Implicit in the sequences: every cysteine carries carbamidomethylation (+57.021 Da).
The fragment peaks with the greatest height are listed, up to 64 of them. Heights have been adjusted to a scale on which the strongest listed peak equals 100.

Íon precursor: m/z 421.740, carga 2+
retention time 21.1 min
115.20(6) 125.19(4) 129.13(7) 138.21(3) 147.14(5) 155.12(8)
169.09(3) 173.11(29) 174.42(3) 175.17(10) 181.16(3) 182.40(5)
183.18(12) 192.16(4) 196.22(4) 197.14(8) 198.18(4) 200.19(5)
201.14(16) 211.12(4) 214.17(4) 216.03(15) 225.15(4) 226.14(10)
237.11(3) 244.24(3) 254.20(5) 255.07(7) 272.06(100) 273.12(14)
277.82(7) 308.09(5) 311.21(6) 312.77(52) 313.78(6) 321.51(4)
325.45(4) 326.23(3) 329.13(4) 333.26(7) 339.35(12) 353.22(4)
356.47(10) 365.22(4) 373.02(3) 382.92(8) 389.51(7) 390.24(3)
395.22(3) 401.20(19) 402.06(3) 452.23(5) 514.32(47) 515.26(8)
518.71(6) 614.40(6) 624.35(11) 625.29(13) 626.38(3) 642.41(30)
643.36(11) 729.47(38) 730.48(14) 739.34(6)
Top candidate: LSQIEPR (99%)
Molecular formula: C36H63N11O12
Matched intensity: 63%
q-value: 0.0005
Measured neutral mass: 841.465 Da
Matched peaks:
175.17  y1 +R
272.06  y2 +P
401.20  y3 +E
514.32  y4 +I
642.41  y5 +Q
729.47  y6 +S
201.14  b2 +LS
329.13  b3 +Q
254.20  y2-H2O
624.35  y5-H2O
625.29  y5-NH3
312.77  y5-H2O++
183.18  b2-H2O
311.21  b3-H2O
173.11  a2
402.06  y3 13C
515.26  y4 13C
626.38  y5-NH3 13C
643.36  y5 13C
730.48  y6 13C

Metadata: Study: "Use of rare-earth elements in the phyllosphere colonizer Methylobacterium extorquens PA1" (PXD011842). Species: Methylorubrum extorquens PA1. The sample: strain: PA1; material: bacterial cells. The digestion used trypsin. MS instrument: Orbitrap Fusion | fragmentation: HCD. MS2 resolution: low (0.5 m/z tolerance).